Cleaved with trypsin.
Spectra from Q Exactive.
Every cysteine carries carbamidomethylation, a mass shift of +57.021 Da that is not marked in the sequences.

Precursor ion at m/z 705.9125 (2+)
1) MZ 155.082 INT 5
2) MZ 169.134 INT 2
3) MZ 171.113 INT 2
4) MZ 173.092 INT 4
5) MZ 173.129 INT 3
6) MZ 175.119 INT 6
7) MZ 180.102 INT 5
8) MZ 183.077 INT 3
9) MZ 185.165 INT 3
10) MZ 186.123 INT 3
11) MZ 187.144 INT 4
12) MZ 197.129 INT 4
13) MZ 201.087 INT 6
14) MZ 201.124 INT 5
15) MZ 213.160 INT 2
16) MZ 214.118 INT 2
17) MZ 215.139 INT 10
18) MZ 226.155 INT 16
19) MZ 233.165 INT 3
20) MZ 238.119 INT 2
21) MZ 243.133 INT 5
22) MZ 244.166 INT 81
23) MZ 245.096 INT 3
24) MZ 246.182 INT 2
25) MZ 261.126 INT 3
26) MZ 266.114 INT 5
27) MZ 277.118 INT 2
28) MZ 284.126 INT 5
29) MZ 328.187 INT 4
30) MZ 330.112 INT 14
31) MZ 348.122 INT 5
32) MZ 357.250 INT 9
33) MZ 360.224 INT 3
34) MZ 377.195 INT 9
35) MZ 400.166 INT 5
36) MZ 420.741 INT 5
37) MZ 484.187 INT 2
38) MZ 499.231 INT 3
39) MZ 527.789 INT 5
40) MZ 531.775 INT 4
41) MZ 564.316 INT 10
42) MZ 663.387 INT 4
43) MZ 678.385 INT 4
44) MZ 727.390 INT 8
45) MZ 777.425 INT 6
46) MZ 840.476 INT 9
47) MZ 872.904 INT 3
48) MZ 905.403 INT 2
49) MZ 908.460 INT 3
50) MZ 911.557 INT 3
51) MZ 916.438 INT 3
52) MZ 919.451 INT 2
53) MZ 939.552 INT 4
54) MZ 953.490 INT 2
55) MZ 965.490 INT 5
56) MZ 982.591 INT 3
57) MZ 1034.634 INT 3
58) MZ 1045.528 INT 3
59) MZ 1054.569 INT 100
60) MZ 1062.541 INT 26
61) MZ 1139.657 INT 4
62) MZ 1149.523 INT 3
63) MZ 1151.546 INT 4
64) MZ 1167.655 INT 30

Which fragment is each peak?
155.08 → internal PG
169.13 → internal PV-CO
185.17 → internal VL-CO
197.13 → internal PV
213.16 → internal VL
226.16 → y_2-H2O
244.17 → y_2
328.19 → internal LVD
357.25 → y_3
377.20 → b_3
420.74 → b_8 2+
527.79 → b_10 2+
727.39 → b_7
840.48 → b_8
939.55 → b_9
1034.63 → y_10
1054.57 → b_10
1139.66 → a_11
1167.66 → b_11

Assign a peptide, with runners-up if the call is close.
YGRPGPVLVDIPK, good, 95%